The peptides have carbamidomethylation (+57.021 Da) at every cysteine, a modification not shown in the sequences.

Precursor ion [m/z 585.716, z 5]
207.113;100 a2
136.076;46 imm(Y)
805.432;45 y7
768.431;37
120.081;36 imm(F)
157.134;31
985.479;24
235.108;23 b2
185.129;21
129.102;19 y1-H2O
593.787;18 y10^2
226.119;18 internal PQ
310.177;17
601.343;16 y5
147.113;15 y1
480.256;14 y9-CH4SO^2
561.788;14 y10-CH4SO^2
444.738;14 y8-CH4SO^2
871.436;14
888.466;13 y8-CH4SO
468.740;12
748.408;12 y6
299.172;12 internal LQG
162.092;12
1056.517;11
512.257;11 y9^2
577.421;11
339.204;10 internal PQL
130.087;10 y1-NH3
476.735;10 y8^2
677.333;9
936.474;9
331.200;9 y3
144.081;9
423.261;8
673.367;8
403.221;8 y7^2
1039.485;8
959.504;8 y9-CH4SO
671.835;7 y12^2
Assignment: SFEELRLKPQLLQGVYAM[Oxidation]GFNRPSK
Reliability: 0.90
Alternatives: none close
Mods: oxidation on M18 | Matched intensity: 67% | Neutral mass: 2923.544 Da | Residues the ladder does not order: S1-F2, E3-Q13, G14-V15, N21-R22, P23-S24

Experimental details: Biological source: Homo sapiens. Digest: trypsin. Fragmentation was carried out by HCD.